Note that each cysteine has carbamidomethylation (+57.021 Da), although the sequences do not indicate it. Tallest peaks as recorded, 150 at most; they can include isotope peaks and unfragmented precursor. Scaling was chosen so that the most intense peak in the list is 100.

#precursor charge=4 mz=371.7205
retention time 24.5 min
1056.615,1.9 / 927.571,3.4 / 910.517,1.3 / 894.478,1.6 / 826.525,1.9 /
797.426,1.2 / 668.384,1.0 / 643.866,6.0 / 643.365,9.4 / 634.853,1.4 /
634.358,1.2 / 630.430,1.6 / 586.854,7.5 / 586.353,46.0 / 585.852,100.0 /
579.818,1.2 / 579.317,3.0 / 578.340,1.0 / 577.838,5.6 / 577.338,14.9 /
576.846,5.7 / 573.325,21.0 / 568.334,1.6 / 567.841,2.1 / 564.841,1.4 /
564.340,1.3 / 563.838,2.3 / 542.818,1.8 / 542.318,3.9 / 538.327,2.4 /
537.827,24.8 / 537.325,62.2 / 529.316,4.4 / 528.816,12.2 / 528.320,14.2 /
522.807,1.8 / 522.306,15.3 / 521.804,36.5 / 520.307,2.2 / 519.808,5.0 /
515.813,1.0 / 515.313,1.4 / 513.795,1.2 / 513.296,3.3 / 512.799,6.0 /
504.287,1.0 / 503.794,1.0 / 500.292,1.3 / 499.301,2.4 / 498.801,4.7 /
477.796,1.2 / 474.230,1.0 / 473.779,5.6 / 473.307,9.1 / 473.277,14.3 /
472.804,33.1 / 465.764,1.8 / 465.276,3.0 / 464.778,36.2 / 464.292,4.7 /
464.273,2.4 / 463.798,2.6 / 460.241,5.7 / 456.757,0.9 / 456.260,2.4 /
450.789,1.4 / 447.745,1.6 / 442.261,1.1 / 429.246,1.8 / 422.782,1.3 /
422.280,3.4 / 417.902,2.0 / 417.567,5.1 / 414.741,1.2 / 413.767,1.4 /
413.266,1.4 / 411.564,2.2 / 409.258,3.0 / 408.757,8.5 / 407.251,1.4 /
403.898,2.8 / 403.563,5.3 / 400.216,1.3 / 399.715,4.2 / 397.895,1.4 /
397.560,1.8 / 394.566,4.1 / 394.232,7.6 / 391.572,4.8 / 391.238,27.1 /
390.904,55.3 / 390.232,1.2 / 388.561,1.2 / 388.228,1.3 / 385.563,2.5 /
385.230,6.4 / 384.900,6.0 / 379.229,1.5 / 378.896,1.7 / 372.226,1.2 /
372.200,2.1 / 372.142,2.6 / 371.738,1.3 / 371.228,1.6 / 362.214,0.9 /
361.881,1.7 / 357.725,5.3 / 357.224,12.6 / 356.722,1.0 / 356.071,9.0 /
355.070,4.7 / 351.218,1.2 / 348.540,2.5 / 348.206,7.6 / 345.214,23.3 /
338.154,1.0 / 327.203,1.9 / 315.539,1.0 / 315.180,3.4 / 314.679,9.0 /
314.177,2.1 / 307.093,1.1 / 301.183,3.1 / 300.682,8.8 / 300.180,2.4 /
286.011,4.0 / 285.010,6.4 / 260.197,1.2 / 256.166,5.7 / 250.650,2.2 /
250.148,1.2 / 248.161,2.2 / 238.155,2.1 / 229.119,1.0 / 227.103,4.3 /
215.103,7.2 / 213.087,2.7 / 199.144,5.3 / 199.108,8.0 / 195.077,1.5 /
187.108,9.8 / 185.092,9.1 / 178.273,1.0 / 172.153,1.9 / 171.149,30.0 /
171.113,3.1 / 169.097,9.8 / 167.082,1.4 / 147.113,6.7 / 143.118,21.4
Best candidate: VVDPETGRTRLIK, confident, 99%
Theoretical neutral mass: 1482.8518 Da | Explained intensity: 54% | Backbone bonds with an ion: 8 of 12 | Measured neutral mass: 1482.853 Da
Fragment assignments:
585.852 y10^2
537.325 y9^2
390.904 y10^3
586.353 y10^2+i
472.804 y8^2
171.149 a2
391.238 y10^3+i
537.827 y9^2+i
577.338 y10-NH3^2
528.320 y9-H2O^2
187.108 VD-CO internal
643.365 y11^2
473.307 y8^2+i
185.092 DP-CO internal
199.108 PE-CO internal
586.854 y10^2+2i
215.103 VD internal
147.113 y1
643.866 y11^2+i
576.846 y10-H2O^2
577.838 y10-NH3^2+i
199.144 b2
391.572 y10^3+2i
464.292 y8-NH3^2
227.103 PE internal
927.571 y8-NH3
422.280 y7^2
315.180 TGR internal
213.087 DP internal
463.798 y8-H2O^2
538.327 y9^2+2i
826.525 y7-NH3
172.153 a2+i
1056.615 y9-NH3
429.246 y11^3
630.430 y5
634.853 y11-NH3^2
413.767 y7-NH3^2
422.782 y7^2+i
634.358 y11-H2O^2
260.197 y2
578.340 y10-NH3^2+2i
315.539 y8^3

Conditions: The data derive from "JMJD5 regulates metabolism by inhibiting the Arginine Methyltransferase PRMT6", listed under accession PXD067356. The study covers Homo sapiens and Mus musculus. Experimental condition: genotype: JMJD5 wild type. Peptides were generated by digestion with trypsin. The instrument in this experiment was Orbitrap Fusion Lumos; ions were fragmented by HCD.